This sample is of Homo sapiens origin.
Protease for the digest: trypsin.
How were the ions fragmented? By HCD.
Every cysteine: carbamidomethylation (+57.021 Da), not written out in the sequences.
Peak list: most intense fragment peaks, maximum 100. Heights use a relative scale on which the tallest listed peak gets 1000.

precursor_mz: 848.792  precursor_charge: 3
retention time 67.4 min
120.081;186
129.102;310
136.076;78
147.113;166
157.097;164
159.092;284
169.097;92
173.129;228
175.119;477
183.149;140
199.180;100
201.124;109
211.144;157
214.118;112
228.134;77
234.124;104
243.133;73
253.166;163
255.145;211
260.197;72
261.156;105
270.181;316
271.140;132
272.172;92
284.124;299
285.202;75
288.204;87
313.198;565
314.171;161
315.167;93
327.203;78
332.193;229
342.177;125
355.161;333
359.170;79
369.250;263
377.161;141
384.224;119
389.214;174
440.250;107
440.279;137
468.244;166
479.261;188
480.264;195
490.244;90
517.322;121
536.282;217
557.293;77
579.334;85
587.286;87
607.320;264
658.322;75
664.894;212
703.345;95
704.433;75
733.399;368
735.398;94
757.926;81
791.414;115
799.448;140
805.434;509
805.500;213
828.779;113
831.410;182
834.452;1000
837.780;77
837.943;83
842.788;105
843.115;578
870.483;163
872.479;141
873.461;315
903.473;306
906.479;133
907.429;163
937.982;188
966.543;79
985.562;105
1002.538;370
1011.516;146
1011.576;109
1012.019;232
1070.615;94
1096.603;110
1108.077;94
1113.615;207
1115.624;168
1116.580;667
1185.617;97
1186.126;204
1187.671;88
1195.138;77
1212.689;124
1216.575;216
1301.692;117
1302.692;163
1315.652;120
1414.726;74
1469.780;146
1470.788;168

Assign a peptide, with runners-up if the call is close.
1. [Carbamyl]-LRPLFEACGEVVQIRPIFSNR | 99%

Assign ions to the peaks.
mz,ion
1116.580,y19++
843.115,precursor-NH3+++
313.198,b2
175.119,y1
1002.538,b17-H2O++
733.399,y6
873.461,y15++
129.102,a1
1012.019,y17++ 13C
1216.575,b10
664.894,y11++
1113.615,y9-NH3
1186.126,y20-NH3++
937.982,y16++
120.081,imm F
157.097,b1
253.166,b4-H2O++
870.483,b7
1011.516,y17++
872.479,y7-NH3
799.448,b6
906.479,b15++
1212.689,y10-NH3
1315.652,b11
842.788,precursor-H2O+++
985.562,y8-NH3
1185.617,b20++
1108.077,y19-NH3++
837.943,y14++
757.926,y13++
359.170,y3-NH3
327.203,internal-VVQ
285.202,a2
658.322,b11++
1414.726,b12

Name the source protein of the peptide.
Spliceosome associated factor 3, U4/U6 recycling protein (SART3, Q15020), residues 722 to 742.

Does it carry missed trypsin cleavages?
It has none.